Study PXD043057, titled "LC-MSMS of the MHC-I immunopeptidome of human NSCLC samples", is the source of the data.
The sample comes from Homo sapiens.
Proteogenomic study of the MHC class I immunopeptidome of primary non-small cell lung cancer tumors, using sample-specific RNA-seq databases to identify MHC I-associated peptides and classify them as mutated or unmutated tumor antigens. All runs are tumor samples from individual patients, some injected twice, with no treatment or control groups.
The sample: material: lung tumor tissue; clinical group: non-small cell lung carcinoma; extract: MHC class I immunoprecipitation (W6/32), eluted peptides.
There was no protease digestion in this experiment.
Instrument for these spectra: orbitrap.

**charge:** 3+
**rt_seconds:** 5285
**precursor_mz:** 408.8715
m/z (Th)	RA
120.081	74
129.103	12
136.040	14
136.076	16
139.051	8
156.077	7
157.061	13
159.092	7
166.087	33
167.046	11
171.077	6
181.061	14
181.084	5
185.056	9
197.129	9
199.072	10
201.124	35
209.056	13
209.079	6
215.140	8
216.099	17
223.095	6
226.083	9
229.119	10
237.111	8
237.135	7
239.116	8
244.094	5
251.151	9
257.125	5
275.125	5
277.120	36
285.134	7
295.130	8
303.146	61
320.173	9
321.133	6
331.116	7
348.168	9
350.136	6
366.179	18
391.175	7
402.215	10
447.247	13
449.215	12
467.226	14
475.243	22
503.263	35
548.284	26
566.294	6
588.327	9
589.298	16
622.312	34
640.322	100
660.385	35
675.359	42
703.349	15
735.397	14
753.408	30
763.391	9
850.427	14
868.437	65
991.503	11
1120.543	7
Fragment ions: 166.087 y1 +F, 303.146 y2 +H, 402.215 y3 +V, 503.263 y4 +T, 640.322 y5 +H, 753.408 y6 +L, 868.437 y7 +D, 244.094 b2 +NE, 285.134 y2-18, 622.312 y5-18, 735.397 y6-18, 850.427 y7-18, 226.083 b2-18, 216.099 a2, 201.124 internal TV, 229.119 internal ID, 237.135 internal VH, 239.116 internal HT, 251.151 internal LH, 366.179 internal DLH, 467.226 internal DLHT, 475.243 internal HTVH, 120.081 imm(F)
Candidate peptides: {"NEIDLHTVHF": "99%"}
PTMs: none
Precursor error: -0.7 ppm
Protein: Ceruloplasmin (CP, P00450)
Protein's organism: Homo sapiens
Order not shown by the fragments: N1-E2